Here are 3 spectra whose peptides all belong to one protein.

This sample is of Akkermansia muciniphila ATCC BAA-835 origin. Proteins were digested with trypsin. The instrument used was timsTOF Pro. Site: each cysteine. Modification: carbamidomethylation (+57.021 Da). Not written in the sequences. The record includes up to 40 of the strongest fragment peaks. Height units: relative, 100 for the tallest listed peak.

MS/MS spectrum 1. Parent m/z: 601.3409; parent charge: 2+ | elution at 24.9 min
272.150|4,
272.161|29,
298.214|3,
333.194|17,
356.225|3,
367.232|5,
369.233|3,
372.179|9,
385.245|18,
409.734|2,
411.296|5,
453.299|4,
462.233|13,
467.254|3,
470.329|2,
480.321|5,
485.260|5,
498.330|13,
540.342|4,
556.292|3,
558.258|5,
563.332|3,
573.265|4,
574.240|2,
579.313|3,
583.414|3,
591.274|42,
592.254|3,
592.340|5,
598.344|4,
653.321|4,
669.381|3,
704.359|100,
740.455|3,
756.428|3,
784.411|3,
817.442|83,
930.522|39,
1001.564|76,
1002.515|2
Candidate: SLALLLEEWK - 0.99
Matched peaks: y5 (704.359) | y6 (817.442) | y8 (1001.564) | y4 (591.274) | y7 (930.522) | b3 (272.161) | b4 (385.245) | y2 (333.194) | b5 (498.330) | y3 (462.233) | internal-LLEE (485.260) | internal-LALL (411.296) | internal-LEEW (558.258) | p-H2O^2 (592.340) | b5-H2O (480.321) | b4-H2O (367.232) | y4-H2O (573.265) | b7 (740.455) | internal-LAL (298.214) | y4-NH3 (574.240)

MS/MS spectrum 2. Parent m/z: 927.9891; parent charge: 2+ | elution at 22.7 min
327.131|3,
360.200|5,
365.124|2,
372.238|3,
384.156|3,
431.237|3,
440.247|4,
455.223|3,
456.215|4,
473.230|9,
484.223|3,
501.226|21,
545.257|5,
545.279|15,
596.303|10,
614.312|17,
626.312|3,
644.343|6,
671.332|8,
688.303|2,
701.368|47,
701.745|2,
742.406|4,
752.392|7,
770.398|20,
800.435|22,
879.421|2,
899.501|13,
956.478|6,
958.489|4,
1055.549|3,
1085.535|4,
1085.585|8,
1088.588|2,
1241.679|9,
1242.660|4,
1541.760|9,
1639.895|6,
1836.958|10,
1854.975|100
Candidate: ESQGVLGVWVVGVNAANR - 0.99
Matched peaks: p (1854.975) | y7 (701.368) | y8 (800.435) | b5 (501.226) | b8 (770.398) | b6 (614.312) | y5 (545.279) | y9 (899.501) | b6-H2O (596.303) | y12 (1241.679) | b7 (671.332) | y10 (1085.585) | b8-H2O (752.392) | y6 (644.343) | b9 (956.478) | y3 (360.200) | a8 (742.406) | b10 (1055.549) | b4-H2O (384.156) | y4 (431.237) | b3-H2O (327.131)

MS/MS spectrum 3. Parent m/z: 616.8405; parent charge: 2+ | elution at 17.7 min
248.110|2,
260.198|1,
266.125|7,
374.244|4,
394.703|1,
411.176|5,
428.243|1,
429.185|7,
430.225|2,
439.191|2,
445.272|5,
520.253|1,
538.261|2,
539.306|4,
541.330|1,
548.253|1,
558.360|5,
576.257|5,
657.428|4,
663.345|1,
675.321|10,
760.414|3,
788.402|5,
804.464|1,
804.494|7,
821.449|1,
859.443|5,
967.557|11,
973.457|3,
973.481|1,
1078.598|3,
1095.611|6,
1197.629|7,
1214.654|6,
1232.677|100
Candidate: HQYFVLANLK - 0.99
Matched peaks: p (1232.677) | y8 (967.557) | b5 (675.321) | b2 (266.125) | y7 (804.494) | b3 (429.185) | y9 (1095.611) | b7 (859.443) | b4 (576.257) | y5 (558.360) | b6 (788.402) | y4 (445.272) | b3-H2O (411.176) | y3 (374.244) | y6 (657.428) | y9-NH3 (1078.598) | a6 (760.414) | b7^2 (430.225) | internal-QYFV (538.261) | b2-H2O (248.110) | y2 (260.198) | b6^2 (394.703) | b8 (973.481) | y4-NH3 (428.243) | y5-NH3 (541.330)

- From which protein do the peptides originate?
  HEAT repeat domain-containing protein (Amuc_0420, B2UNE6).

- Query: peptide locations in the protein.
  ESQGVLGVWVVGVNAANR (196-213), HQYFVLANLK (298-307), SLALLLEEWK (407-416).

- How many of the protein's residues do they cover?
  In residues: 38 of 505, or 8%.